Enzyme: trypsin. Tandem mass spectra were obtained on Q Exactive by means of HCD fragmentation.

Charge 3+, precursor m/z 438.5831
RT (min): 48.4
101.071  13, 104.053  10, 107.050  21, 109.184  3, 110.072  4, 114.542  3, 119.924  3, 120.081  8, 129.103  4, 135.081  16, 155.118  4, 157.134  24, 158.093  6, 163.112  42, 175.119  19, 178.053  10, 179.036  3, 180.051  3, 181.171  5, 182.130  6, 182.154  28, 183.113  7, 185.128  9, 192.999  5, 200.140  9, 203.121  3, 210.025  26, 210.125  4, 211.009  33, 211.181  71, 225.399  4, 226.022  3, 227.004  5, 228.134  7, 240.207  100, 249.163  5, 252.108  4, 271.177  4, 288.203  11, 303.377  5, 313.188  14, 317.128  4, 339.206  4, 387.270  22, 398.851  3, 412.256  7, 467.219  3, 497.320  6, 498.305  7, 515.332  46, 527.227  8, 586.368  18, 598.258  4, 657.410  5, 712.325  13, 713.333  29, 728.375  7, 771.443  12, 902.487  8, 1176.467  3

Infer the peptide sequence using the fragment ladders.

For precursor m/z 438.5831 and charge 3+: neutral mass 1312.727 Da.

y ladder, read from the C-terminal end, beginning with water plus a proton (19.018):
y1 175.119: +156.101 = R
y2 288.203: +113.084 = L/I
y3 387.270: +99.067 = V
y4 515.332: +128.062 = Q
y5 586.368: +71.036 = A
y6 657.410: +71.042 = A
y7 771.443: +114.033 = N
y8 902.487: +131.044 = M
Spacing between the final y ion and MH+: 411.25 = an unresolved gap

b-ion ladder, read starting at the N-terminus, from a single proton (1.007):
b2 185.128: +184.121 = a gap (could be A + L/I, in either order)
b3 313.188: +128.060 = Q
b4 412.256: +99.068 = V
b 728.375: +316.119 = a gap (could be C(+57.02) + R, in either order)

So far the sequence reads (184.121 Da)QVMNAAQVLR, with masses in place of the unread parts. L = Leu or Ile.

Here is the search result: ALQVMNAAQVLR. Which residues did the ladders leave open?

184.121: AL, 184.121 by calculation
Calculated mass 1312.729 Da; observed 1312.727 Da.

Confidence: confident
Fragment ions: {"101.071": "Q immonium", "104.053": "M immonium", "157.134": "a2", "158.093": "y1-NH3", "175.119": "y1", "185.128": "b2", "271.177": "y2-NH3", "288.203": "y2", "313.188": "b3", "317.128": "internal-MNA", "387.270": "y3", "412.256": "b4", "497.320": "y4-H2O", "498.305": "y4-NH3", "515.332": "y4", "586.368": "y5", "657.410": "y6", "728.375": "b7", "771.443": "y7", "902.487": "y8"}